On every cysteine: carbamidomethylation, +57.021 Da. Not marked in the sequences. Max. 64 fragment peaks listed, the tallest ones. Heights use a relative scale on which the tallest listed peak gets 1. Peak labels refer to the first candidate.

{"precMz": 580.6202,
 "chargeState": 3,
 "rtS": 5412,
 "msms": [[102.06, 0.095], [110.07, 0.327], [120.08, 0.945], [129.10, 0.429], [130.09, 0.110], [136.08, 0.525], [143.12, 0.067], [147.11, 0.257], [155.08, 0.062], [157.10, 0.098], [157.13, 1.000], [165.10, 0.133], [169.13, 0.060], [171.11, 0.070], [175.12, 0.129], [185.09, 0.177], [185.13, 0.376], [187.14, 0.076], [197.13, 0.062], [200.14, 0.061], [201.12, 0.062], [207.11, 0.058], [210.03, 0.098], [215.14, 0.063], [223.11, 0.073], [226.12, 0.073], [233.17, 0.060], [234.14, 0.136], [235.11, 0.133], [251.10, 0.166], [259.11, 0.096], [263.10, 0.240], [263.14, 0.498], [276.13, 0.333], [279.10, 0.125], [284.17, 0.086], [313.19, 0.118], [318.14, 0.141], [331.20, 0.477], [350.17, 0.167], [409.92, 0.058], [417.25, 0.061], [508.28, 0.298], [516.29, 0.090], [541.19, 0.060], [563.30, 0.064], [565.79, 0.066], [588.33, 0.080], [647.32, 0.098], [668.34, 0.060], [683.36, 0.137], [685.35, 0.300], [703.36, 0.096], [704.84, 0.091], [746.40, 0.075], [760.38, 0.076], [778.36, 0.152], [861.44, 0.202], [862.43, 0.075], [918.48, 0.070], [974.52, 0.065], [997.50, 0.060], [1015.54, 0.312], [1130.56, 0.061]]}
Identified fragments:
* 147.11 = y1 +K
* 234.14 = y2 +S
* 331.20 = y3 +P
* 588.33 = y6 +SGL
* 703.36 = y7 +D
* 918.48 = y9 +SK
* 1015.54 = y10 +P
* 508.28 = y10++
* 1130.56 = y11 +D
* 565.79 = y11++
* 647.32 = y12++ +Y
* 704.84 = y13++ +D
* 778.36 = y14++ +F
* 185.13 = b2 +AL
* 129.10 = y1-H2O
* 130.09 = y1-NH3
* 313.19 = y3-H2O
* 157.10 = y3-H2O++
* 685.35 = y7-H2O
* 157.13 = a2
* 143.12 = internal GL-CO
* 171.11 = internal GL
* 185.09 = internal PS
* 235.11 = internal FD-CO
* 251.10 = internal DY-CO
* 263.10 = internal FD
* 279.10 = internal DY
* 541.19 = internal FDYD
* 120.08 = immonium F
* 136.08 = immonium Y
ID: ALFDYDPSKDSGLPSK
Confidence: 0.99
Modifications: none | Monoisotopic mass: 1738.8414 Da | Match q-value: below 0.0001 | Protein: Uncharacterized protein (DPMN_134997, A0A9D4JFD7) | Observed mass: 1738.839 Da | Order taken from the database: A1-L2, S8-K9, S11-L13

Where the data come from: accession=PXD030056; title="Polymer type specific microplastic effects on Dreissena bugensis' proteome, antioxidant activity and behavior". This sample is of Dreissena rostriformis bugensis origin. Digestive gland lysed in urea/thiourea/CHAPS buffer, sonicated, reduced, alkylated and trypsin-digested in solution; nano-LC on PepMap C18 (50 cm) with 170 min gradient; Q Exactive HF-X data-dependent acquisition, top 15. Sample conditions: material: digestive gland. Enzymatic digestion was performed using trypsin. Instrument of acquisition: Q Exactive HF-X.